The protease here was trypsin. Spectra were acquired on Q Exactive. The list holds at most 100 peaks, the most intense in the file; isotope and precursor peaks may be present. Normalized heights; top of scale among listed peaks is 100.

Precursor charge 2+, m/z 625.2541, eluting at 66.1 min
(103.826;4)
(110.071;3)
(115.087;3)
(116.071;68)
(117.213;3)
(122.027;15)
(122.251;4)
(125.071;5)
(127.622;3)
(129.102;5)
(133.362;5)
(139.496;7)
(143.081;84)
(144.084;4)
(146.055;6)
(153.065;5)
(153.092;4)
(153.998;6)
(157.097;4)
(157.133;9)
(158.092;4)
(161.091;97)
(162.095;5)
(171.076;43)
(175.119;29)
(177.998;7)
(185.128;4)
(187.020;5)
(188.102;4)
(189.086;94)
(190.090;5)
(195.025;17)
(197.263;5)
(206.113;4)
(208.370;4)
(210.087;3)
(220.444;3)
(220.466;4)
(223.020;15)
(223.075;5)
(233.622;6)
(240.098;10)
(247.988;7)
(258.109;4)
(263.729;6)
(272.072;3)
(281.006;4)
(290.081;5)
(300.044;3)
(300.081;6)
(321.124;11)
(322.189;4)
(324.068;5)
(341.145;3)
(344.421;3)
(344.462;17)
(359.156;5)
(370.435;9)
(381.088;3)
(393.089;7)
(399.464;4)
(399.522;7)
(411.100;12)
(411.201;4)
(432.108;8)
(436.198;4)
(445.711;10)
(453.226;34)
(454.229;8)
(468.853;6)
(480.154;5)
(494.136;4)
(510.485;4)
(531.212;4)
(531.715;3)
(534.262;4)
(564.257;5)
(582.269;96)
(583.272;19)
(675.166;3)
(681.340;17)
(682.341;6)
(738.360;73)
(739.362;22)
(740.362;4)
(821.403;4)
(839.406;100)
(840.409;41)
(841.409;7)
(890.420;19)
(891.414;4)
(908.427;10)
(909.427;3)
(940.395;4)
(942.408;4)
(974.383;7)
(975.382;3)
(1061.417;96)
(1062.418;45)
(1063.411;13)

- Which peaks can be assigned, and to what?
  175.119 -> y1, 322.189 -> y2, 453.226 -> y3, 582.269 -> y4, 681.340 -> y5, 738.360 -> y6, 839.406 -> y7, 1061.417 -> y8, 531.212 -> y8++, 189.086 -> b2, 411.100 -> b3, 158.092 -> y1-NH3, 436.198 -> y3-NH3, 564.257 -> y4-H2O, 821.403 -> y7-H2O, 411.201 -> y7-H2O++, 171.076 -> b2-H2O, 393.089 -> b3-H2O, 494.136 -> b4-H2O, 161.091 -> a2, 129.102 -> internal GV-CO, 157.097 -> internal GV, 324.068 -> internal TC[Cysteinyl], 381.088 -> internal C[Cysteinyl]TG, 480.154 -> internal C[Cysteinyl]TGV, 162.095 -> a2 iso1, 190.090 -> b2 iso1, 454.229 -> y3 iso1, 531.715 -> y8++ iso1, 583.272 -> y4 iso1, 682.341 -> y5 iso1, 739.362 -> y6 iso1, 740.362 -> y6 iso2, 840.409 -> y7 iso1, 841.409 -> y7 iso2, 1062.418 -> y8 iso1

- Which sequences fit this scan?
  STC[Cysteinyl]TGVEMFR, probability 0.90

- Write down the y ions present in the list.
  y1, y2, y3, y4, y5, y6, y7 and y8.